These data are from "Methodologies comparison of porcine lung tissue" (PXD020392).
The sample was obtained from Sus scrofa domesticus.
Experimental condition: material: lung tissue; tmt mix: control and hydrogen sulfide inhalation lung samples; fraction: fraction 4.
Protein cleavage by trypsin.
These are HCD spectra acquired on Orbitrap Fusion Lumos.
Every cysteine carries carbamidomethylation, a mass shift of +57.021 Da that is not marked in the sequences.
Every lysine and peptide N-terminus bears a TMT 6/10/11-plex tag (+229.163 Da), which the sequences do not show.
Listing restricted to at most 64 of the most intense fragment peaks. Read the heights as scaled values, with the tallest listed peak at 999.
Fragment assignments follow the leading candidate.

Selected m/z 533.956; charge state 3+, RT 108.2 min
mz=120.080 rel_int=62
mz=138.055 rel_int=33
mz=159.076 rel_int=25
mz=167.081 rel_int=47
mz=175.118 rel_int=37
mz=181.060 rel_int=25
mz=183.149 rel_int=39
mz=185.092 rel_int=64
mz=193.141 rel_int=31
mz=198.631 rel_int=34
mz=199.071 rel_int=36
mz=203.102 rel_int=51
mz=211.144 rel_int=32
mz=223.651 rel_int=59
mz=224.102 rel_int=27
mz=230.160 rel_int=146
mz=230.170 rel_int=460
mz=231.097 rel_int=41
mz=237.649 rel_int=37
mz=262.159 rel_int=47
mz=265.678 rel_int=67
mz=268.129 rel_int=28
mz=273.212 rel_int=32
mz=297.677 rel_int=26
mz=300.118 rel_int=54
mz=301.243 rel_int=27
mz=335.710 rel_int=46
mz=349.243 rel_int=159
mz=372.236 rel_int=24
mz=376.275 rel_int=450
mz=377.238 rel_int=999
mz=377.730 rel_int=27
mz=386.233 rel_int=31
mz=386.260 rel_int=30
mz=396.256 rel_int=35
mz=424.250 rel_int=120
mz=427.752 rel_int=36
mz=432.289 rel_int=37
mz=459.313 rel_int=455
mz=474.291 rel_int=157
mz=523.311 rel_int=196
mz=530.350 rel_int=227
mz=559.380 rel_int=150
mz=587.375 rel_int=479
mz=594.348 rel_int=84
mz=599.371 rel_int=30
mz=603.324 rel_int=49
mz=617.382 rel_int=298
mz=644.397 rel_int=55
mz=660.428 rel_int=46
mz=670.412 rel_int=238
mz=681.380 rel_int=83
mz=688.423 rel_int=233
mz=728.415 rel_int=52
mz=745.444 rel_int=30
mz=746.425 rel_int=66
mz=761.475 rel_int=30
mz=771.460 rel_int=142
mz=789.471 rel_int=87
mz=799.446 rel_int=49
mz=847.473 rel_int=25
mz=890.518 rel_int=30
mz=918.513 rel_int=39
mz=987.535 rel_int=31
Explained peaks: 175.118 y1 +R, 603.324 y4 +WIE, 799.446 y6 +PV, 424.250 b2 +GH, 396.256 a2, 120.080 immonium F, 230.170 cleaved tag
Likeliest peptide: GHFETPVWIER
ID confidence: 90%
Close rivals: none
Formula: C72[13C]4H111N18[15N]O19
Matched intensity: 12%
Backbone bonds with an ion: 4 of 10
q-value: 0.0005
Observed mass: 1598.846 Da
Residues the ladder does not order: G1-H2, F3-T5, P6-V7, W8-E10